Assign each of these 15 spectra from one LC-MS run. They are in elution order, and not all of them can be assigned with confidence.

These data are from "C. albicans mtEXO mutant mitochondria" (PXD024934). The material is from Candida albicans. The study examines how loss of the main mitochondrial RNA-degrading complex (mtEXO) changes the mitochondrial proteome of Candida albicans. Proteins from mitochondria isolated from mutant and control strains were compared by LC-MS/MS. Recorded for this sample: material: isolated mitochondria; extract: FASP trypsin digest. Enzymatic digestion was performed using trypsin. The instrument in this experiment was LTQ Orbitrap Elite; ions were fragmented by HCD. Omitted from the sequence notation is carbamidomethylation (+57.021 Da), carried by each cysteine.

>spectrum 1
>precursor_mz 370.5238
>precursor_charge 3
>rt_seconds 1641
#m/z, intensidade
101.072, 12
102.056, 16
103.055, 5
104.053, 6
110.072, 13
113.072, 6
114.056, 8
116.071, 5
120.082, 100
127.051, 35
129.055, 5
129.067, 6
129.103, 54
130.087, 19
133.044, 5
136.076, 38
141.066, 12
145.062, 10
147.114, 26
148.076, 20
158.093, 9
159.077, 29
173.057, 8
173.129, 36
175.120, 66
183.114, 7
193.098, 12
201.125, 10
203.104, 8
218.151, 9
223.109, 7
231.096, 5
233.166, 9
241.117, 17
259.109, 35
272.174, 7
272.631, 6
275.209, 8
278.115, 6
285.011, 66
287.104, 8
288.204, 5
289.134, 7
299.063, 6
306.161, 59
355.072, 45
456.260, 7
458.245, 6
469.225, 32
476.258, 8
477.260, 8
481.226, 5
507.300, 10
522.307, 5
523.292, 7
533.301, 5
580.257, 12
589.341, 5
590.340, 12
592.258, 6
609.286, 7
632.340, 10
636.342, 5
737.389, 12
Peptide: GDSLTETMKK
P(correct): 90%
PTMs: none
Monoisotopic mass: 1108.5434 Da
Bond coverage: 6 of 9
Observed mass: 1108.550 Da
Residues the ladder does not order: G1-D2, S3-L4, T7-M8
Assignments:
102.056,immonium E
104.053,immonium M
129.103,y1-H2O
130.087,y1-NH3
145.062,a2
147.114,y1
173.057,b2
275.209,y2
507.300,y4
636.342,y5
737.389,y6

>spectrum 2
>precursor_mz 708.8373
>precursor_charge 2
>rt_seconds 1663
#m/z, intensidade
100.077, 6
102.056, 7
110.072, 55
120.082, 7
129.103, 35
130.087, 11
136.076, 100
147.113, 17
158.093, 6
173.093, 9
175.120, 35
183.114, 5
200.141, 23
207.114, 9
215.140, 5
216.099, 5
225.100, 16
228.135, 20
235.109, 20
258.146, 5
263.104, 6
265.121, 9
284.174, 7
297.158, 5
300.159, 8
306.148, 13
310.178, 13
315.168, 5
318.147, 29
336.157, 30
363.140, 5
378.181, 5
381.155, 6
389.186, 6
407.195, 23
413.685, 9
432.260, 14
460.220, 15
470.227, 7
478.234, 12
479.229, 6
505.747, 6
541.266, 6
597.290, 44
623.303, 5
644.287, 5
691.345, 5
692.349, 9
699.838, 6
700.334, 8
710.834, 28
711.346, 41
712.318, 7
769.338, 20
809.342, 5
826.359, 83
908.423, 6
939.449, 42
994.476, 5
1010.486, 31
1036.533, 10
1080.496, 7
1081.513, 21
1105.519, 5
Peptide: ATYAALGGDGHNNR
P(correct): 99%
PTMs: none
Monoisotopic mass: 1415.6542 Da
Bond coverage: 9 of 13
Observed mass: 1415.660 Da
Residues the ladder does not order: A1-T2, G10-N13
Assignments:
110.072,immonium H
136.076,immonium Y
158.093,y1-NH3
173.093,b2
175.120,y1
207.114,internal-YA-CO
228.135,internal-LGG
235.109,internal-YA
265.121,internal-TY
306.148,internal-YAA
318.147,b3-H2O
336.157,b3
389.186,b4-H2O
407.195,b4
413.685,y8++
460.220,b5-H2O
470.227,y9++
478.234,b5
505.747,y10++
541.266,y11++
597.290,y5
699.838,precursor-H2O++
700.334,precursor-NH3++
712.318,y6
769.338,y7
809.342,y8-NH3
826.359,y8
939.449,y9
1010.486,y10
1081.513,y11

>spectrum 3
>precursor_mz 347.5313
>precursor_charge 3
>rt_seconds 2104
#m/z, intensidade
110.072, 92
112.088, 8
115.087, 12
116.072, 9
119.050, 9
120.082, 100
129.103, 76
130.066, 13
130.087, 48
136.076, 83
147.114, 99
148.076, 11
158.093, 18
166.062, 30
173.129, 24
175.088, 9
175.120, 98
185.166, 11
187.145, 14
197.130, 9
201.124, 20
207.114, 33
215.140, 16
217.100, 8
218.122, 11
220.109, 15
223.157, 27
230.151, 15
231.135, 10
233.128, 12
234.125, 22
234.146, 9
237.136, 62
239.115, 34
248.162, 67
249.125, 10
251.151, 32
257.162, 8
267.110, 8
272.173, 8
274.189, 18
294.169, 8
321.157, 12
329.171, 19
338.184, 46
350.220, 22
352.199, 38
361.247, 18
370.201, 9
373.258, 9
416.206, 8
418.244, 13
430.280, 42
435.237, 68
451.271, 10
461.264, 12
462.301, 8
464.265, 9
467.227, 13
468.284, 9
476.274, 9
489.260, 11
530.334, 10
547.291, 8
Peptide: VHINTDITK
P(correct): 99%
PTMs: none
Monoisotopic mass: 1039.5662 Da
Bond coverage: 7 of 8
Observed mass: 1039.572 Da
Residues the ladder does not order: V1-H2
Assignments:
110.072,immonium H
116.072,y2-NH3++
129.103,y1-H2O
130.087,y1-NH3
147.114,y1
230.151,y2-H2O
231.135,y2-NH3
237.136,b2
248.162,y2
350.220,b3
361.247,y3
464.265,b4
476.274,y4

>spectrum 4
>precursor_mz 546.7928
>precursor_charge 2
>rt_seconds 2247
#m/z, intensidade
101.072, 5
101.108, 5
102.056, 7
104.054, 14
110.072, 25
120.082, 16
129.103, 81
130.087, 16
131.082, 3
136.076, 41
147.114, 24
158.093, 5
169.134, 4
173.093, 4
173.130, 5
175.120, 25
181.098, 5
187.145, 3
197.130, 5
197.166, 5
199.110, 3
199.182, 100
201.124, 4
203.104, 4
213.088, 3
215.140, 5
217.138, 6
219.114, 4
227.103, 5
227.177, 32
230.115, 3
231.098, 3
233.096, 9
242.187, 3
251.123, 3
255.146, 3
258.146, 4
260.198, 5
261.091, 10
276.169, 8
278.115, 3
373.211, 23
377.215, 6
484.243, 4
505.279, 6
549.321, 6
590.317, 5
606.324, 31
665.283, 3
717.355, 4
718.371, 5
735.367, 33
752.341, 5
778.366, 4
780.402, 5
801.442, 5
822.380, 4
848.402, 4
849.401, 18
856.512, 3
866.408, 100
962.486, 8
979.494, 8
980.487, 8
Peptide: LIMETQTTR
P(correct): 99%
PTMs: none
Monoisotopic mass: 1091.5645 Da
Bond coverage: 8 of 8
Observed mass: 1091.571 Da
Residues the ladder does not order: none
Assignments:
101.072,immonium Q
102.056,immonium E
104.054,immonium M
158.093,y1-NH3
175.120,y1
199.182,a2
203.104,internal-TT
213.088,internal-ET-H2O
227.177,b2
230.115,internal-TQ
231.098,internal-ET
233.096,internal-ME-CO
261.091,internal-ME
276.169,y2
377.215,y3
505.279,y4
606.324,y5
717.355,y6-H2O
735.367,y6
848.402,y7-H2O
866.408,y7
979.494,y8
Likely also present: KLAFEEPEK, charge 2, m/z 545.80; its peaks: y1 147.114, b2 242.187, y3 373.211, y6 778.366, y7 849.401, y8 962.486

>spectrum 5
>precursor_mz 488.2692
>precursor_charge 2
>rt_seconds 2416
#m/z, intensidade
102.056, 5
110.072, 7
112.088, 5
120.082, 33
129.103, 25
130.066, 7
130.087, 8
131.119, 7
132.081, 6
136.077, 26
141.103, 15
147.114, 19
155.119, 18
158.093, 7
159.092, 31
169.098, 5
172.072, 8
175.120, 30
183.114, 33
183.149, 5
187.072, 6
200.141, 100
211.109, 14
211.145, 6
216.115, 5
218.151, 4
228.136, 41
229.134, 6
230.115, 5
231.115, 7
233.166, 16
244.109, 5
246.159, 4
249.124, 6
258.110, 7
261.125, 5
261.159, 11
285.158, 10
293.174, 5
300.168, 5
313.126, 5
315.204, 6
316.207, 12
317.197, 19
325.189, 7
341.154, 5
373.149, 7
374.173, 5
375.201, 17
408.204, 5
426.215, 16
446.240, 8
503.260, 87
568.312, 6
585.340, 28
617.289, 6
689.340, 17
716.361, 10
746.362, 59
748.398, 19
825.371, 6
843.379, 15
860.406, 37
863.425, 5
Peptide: NIYPINNK
P(correct): 99%
PTMs: none
Monoisotopic mass: 974.5185 Da
Bond coverage: 5 of 7
Observed mass: 974.524 Da
Residues the ladder does not order: N1-I2, P4-I5
Assignments:
129.103,y1-H2O
130.087,y1-NH3
136.077,immonium Y
147.114,y1
200.141,a2
211.109,b2-NH3
228.136,b2
261.159,y2
293.174,y5++
325.189,internal-PIN
374.173,b3-NH3
375.201,y3
568.312,y5-NH3
585.340,y5
748.398,y6
Likely also present: INGWGEAAR, charge 2, m/z 487.25; its peaks: y1 175.120, y2 246.159, b3 285.158, y3 317.197, y4 446.240, y5 503.260, y6 689.340, y7 746.362, y8 860.406

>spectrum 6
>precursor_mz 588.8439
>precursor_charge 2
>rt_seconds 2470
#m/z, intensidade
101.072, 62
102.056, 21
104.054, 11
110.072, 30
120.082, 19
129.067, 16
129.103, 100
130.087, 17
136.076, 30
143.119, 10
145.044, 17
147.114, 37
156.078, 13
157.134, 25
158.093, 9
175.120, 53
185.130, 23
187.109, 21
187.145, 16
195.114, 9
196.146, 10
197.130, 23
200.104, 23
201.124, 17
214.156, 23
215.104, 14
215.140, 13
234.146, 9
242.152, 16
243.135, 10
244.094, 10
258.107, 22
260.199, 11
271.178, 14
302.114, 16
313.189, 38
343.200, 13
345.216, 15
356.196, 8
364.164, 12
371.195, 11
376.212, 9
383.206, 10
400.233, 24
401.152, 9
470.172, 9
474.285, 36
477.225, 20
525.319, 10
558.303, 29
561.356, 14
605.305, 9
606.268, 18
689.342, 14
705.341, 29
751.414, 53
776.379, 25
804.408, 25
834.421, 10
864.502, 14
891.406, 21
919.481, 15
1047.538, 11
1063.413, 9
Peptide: IAQLPEHLQK
P(correct): 95%
PTMs: none
Monoisotopic mass: 1175.6663 Da
Bond coverage: 5 of 9
Observed mass: 1175.673 Da
Residues the ladder does not order: I1-A2, P5-E6, H7-Q9
Assignments:
101.072,immonium Q
102.056,immonium E
110.072,immonium H
129.103,y1-H2O
130.087,y1-NH3
147.114,y1
157.134,a2
185.130,b2
313.189,b3
376.212,y6++
525.319,y4
751.414,y6
864.502,y7

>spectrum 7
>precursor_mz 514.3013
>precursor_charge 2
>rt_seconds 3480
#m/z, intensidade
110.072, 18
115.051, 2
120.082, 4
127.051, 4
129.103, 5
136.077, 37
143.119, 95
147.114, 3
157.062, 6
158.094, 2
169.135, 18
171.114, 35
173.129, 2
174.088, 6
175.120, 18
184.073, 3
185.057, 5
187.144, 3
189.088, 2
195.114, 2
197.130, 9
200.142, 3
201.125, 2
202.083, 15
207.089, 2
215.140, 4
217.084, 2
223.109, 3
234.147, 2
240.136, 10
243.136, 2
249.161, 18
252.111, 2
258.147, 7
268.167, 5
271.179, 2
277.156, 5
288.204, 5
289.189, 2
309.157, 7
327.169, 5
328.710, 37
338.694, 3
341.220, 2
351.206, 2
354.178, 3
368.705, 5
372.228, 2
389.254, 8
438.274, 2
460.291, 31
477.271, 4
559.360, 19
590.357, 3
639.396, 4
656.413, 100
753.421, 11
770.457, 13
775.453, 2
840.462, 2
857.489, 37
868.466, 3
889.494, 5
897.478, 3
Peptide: GISNPVATIR
P(correct): 99%
PTMs: none
Monoisotopic mass: 1026.5822 Da
Bond coverage: 8 of 9
Observed mass: 1026.588 Da
Residues the ladder does not order: G1-I2
Assignments:
143.119,a2
158.094,y1-NH3
169.135,internal-PV-CO
171.114,b2
173.129,internal-IS-CO
174.088,internal-SN-CO
175.120,y1
184.073,internal-SN-H2O
187.144,internal-TI-CO
197.130,internal-PV
201.125,internal-IS
202.083,internal-SN
215.140,internal-TI
240.136,b3-H2O
258.147,b3
268.167,internal-PVA
271.179,y2-NH3
288.204,y2
328.710,y6++
354.178,b4-H2O
372.228,y3-NH3
389.254,y3
460.291,y4
559.360,y5
656.413,y6
770.457,y7
840.462,y8-NH3
857.489,y8

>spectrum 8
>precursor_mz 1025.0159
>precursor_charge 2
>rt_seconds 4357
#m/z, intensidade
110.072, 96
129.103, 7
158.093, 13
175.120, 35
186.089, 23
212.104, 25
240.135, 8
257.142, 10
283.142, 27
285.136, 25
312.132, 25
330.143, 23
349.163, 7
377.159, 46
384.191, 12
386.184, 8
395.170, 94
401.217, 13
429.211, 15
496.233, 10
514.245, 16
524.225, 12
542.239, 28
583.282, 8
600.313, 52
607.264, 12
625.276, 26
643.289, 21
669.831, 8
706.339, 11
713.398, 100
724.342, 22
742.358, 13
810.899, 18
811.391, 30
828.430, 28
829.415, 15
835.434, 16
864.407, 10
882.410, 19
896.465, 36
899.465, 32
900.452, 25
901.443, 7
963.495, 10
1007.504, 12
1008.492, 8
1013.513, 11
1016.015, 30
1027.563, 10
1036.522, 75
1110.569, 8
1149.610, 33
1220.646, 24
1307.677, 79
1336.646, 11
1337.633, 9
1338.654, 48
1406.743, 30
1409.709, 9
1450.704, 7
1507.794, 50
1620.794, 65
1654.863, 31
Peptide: EQHFTVSAIHADLPQAER
P(correct): 99%
PTMs: none
Monoisotopic mass: 2048.0076 Da
Bond coverage: 13 of 17
Observed mass: 2048.017 Da
Residues the ladder does not order: E1-Q2, P14-E17
Assignments:
110.072,immonium H
158.093,y1-NH3
175.120,y1
257.142,internal-HF-CO
285.136,internal-HF
377.159,b3-H2O
386.184,internal-HFT
395.170,b3
514.245,a4
524.225,b4-H2O
542.239,b4
583.282,y5-NH3
600.313,y5
625.276,b5-H2O
643.289,b5
713.398,y6
724.342,b6-H2O
742.358,b6
811.391,y7-NH3
828.430,y7
829.415,b15-NH3++
882.410,b8-H2O
896.465,y16++
899.465,y8
1013.513,b9
1016.015,precursor-H2O++
1036.522,y9
1149.610,y10
1220.646,y11
1307.677,y12
1336.646,b12
1406.743,y13
1507.794,y14
1654.863,y15

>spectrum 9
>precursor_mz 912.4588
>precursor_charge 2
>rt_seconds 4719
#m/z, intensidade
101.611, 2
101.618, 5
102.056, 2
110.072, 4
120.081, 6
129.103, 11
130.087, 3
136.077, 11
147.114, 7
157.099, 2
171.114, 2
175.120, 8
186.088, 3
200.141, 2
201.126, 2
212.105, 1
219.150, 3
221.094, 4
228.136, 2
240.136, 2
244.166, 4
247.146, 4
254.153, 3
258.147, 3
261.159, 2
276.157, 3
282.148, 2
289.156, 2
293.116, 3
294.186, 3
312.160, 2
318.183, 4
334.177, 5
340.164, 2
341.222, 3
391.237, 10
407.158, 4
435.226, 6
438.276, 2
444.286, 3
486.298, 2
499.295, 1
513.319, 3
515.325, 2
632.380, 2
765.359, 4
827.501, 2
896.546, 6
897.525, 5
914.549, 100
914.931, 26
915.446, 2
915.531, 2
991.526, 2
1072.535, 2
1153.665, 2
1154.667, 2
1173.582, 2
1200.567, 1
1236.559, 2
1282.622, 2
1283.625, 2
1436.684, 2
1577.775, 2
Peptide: VFAYTNHTVMAEALEK
P(correct): 90%
PTMs: none
Monoisotopic mass: 1822.8924 Da
Bond coverage: 5 of 15
Observed mass: 1822.903 Da
Residues the ladder does not order: V1-F2, Y4-H7, T8-L14
Assignments:
102.056,immonium E
110.072,immonium H
120.081,immonium F
129.103,y1-H2O
130.087,y1-NH3
136.077,immonium Y
147.114,y1
219.150,a2
247.146,b2
258.147,y2-H2O
276.157,y2
318.183,b3
991.526,y9
1577.775,y14

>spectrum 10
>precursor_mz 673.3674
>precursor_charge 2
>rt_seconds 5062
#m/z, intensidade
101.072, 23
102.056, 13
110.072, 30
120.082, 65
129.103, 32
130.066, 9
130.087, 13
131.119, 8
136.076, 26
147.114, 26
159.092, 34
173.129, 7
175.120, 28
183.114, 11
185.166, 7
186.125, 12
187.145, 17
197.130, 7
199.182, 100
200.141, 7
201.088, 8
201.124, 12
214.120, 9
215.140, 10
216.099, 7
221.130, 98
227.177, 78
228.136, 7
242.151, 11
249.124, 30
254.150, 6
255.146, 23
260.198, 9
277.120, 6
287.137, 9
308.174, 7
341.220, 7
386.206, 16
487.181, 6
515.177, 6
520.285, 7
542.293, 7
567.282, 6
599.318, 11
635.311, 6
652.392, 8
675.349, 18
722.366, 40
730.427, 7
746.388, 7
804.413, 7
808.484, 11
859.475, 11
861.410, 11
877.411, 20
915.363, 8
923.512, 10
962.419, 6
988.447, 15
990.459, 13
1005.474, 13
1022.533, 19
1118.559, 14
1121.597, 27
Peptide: KVAFNDALENPK
P(correct): 75%
Observed mass: 1344.720 Da
Assignments:
102.056,immonium E
120.082,immonium F
129.103,y1-H2O
130.087,y1-NH3
147.114,y1
675.349,b6
746.388,b7
859.475,b8
1118.559,y10

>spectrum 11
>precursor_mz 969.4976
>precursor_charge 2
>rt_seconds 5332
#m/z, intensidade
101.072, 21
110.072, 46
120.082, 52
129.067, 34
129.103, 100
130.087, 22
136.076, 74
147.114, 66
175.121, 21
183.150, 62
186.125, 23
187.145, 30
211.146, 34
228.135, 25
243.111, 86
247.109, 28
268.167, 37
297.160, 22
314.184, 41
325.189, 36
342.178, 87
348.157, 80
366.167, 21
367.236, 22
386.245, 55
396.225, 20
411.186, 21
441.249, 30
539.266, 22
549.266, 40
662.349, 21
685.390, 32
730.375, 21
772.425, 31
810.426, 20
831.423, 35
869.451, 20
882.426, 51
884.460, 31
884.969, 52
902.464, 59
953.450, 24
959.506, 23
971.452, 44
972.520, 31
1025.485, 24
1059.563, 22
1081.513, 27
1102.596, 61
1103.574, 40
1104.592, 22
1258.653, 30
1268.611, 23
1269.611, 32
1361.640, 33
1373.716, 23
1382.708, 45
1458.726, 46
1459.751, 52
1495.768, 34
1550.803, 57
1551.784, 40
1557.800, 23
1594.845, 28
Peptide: YTTLSNGVTVATETNPAAK
P(correct): 90%
PTMs: none
Monoisotopic mass: 1936.9742 Da
Bond coverage: 7 of 18
Observed mass: 1936.981 Da
Residues the ladder does not order: Y1-T3, S5-V10, E13-N15, P16-A18
Assignments:
129.103,y1-H2O
130.087,y1-NH3
136.076,immonium Y
147.114,y1
247.109,b2-H2O
348.157,b3-H2O
366.167,b3
386.245,y4
730.375,y7
831.423,y8
884.460,y9-H2O
902.464,y9
1459.751,y15
Likely also present: GANVVLLDKESFLSGNSGK, charge 2, m/z 968.02; its peaks: b2 129.067, b3 243.111, b4 342.178, b5 441.249, y6 549.266, y7 662.349, y12 1268.611

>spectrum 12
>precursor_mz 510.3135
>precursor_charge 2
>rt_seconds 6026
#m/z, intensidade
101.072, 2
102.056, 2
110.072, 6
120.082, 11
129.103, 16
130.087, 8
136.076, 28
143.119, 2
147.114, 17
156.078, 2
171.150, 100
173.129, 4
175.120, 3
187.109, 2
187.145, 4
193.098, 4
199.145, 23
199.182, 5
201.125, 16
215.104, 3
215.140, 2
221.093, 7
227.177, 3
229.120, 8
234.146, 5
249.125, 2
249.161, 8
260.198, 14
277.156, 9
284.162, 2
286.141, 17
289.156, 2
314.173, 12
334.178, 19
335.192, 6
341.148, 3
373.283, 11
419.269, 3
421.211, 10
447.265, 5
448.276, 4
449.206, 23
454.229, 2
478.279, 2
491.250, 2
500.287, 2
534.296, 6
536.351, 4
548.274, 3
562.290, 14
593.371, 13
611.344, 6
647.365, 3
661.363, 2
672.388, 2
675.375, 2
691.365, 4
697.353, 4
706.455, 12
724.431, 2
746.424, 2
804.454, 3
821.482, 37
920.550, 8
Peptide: VVDIGYLIK
P(correct): 99%
PTMs: none
Monoisotopic mass: 1018.6063 Da
Bond coverage: 8 of 8
Observed mass: 1018.612 Da
Residues the ladder does not order: none
Assignments:
129.103,y1-H2O
130.087,y1-NH3
136.076,immonium Y
147.114,y1
171.150,a2
187.109,internal-VD-CO
193.098,internal-GY-CO
199.145,b2
199.182,internal-LI-CO
201.125,internal-DI-CO
215.104,internal-VD
221.093,internal-GY
227.177,internal-LI
229.120,internal-DI
249.161,internal-YL-CO
260.198,y2
277.156,internal-YL
286.141,internal-DIG
314.173,b3
334.178,internal-IGY
373.283,y3
447.265,internal-IGYL
449.206,internal-DIGY
536.351,y4
593.371,y5
706.455,y6
804.454,y7-NH3
821.482,y7
920.550,y8

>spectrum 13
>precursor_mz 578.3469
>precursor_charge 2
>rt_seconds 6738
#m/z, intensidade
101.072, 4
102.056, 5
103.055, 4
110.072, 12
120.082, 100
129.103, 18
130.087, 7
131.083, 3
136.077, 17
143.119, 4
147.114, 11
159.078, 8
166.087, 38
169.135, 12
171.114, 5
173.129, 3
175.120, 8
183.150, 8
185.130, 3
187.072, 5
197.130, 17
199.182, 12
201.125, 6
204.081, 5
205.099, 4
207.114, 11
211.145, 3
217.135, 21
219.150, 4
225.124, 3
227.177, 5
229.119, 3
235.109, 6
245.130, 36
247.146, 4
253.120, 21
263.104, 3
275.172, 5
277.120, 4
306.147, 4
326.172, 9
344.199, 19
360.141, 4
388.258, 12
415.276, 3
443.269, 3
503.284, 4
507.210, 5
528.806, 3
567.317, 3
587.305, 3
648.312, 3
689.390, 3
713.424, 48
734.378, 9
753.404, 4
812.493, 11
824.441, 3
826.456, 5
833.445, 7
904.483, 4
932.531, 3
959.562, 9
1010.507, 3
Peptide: VPFVPLDLGAK
P(correct): 99%
PTMs: none
Monoisotopic mass: 1154.6699 Da
Bond coverage: 8 of 10
Observed mass: 1154.679 Da
Residues the ladder does not order: P5-L6, G9-A10
Assignments:
120.082,immonium F
129.103,y1-H2O
130.087,y1-NH3
143.119,internal-LG-CO
147.114,y1
169.135,a2
171.114,internal-LG
183.150,internal-PL-CO
197.130,b2
201.125,y2-NH3
211.145,internal-PL
217.135,internal-PF-CO
219.150,internal-FV-CO
229.119,internal-LD
245.130,internal-PF
247.146,internal-FV
275.172,y3
326.172,internal-PLD
344.199,b3
388.258,y4
415.276,a4
443.269,b4
503.284,y5
528.806,y10++
567.317,internal-PLDLGA
713.424,y7
812.493,y8
959.562,y9
Likely also present: KVTEEFVASF, charge 2, m/z 578.80; its peaks: y1 166.087, y2 253.120, b5 587.305, b6 734.378, b7 833.445, b8 904.483

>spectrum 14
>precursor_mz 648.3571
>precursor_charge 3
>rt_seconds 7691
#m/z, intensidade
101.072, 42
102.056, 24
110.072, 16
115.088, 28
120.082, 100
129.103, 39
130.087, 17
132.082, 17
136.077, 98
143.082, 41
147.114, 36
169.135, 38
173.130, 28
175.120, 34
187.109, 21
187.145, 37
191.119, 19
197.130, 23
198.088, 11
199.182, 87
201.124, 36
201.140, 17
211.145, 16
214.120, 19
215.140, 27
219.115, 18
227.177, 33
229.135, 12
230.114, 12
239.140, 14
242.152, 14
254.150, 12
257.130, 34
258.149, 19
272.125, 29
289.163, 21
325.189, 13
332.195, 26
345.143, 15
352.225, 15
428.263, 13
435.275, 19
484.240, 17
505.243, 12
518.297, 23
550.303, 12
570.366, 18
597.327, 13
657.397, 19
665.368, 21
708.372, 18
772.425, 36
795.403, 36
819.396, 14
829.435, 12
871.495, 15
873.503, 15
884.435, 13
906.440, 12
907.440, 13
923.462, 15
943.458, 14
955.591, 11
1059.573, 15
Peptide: AAELSVALQSTVDSPLNVK selected as M+1
P(correct): 90%
PTMs: none
Monoisotopic mass: 1941.0419 Da
Bond coverage: 8 of 18
Observed mass: 1942.049 Da (M+1 peak)
Residues the ladder does not order: L4-Q9, S10-T11, P15-V18
Assignments:
101.072,immonium Q
102.056,immonium E
115.088,a2
129.103,y1-H2O
130.087,y1-NH3
143.082,b2
147.114,y1
272.125,b3
570.366,y5
657.397,y6
772.425,y7
871.495,y8
1059.573,y10

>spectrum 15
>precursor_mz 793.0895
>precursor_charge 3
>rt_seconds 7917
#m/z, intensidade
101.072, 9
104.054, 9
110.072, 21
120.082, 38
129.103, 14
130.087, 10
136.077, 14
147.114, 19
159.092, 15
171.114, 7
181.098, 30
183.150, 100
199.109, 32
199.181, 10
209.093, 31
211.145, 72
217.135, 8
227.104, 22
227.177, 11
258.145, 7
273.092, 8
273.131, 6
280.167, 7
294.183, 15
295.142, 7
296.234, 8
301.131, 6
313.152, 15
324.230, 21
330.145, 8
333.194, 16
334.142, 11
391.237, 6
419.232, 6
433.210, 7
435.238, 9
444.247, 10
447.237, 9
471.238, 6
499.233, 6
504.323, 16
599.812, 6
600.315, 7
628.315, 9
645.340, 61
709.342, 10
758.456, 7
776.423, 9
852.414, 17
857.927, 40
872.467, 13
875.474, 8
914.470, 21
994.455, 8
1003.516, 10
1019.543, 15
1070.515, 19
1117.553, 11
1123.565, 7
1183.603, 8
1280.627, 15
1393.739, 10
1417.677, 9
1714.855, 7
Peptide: EPIPILPTVHYNMGGIPTNWK
P(correct): 99%
PTMs: none
Monoisotopic mass: 2376.2300 Da
Bond coverage: 13 of 20
Observed mass: 2376.247 Da
Residues the ladder does not order: E1-P2, P4-I5, P7-V9, G14-I16, P17-T18
Assignments:
104.054,immonium M
110.072,immonium H
129.103,y1-H2O
130.087,y1-NH3
136.077,immonium Y
147.114,y1
159.092,immonium W
171.114,internal-GI
183.150,internal-PI-CO
199.109,a2
199.181,internal-IL-CO
209.093,b2-H2O
211.145,internal-PI
227.104,b2
227.177,internal-IL
295.142,internal-PTN-H2O
301.131,internal-HY
313.152,internal-PTN
324.230,internal-IPI
333.194,y2
419.232,b4-H2O
435.238,internal-PTVH
447.237,y3
499.233,internal-PTNW
628.315,y5-NH3
645.340,y5
709.342,y12++
857.927,y15++
872.467,y8
914.470,y16++
1003.516,y9
1019.543,y18++
1117.553,y10
1280.627,y11
1417.677,y12
1714.855,y15